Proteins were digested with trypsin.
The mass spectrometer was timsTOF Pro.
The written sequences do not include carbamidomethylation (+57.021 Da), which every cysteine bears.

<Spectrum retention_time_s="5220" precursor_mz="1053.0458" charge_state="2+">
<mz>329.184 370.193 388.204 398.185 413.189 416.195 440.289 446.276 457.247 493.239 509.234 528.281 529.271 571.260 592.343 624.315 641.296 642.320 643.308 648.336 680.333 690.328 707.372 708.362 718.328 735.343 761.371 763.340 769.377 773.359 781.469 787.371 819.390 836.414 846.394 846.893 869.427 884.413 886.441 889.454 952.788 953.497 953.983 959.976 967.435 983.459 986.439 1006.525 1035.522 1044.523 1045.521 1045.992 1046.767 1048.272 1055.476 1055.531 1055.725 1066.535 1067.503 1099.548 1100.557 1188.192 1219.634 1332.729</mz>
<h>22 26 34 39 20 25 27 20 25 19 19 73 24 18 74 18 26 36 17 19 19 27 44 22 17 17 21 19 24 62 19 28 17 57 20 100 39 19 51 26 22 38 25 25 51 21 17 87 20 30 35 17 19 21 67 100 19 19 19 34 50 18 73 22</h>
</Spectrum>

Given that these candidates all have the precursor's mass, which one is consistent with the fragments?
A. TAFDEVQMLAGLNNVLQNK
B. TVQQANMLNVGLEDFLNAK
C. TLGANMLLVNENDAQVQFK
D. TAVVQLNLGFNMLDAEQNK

B
b and y ions with a match: 1 for A, 13 for B, 1 for C and 1 for D.

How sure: 99%
Peaks accounted for: y5 = 592.343, y6 +D = 707.372, y7 +E = 836.414, y9 +GL = 1006.525, y11 +NV = 1219.634, y12 +L = 1332.729, b3 +TVQ = 329.184, b4 +Q = 457.247, b5 +A = 528.281, b6 +N = 642.320, b7 +M = 773.359, b8 +L = 886.441, b10 +NV = 1099.548, y7-NH3 = 819.390, b6-H2O = 624.315, b8-NH3 = 869.427, b9-NH3 = 983.459, prec-NH3++ = 1044.523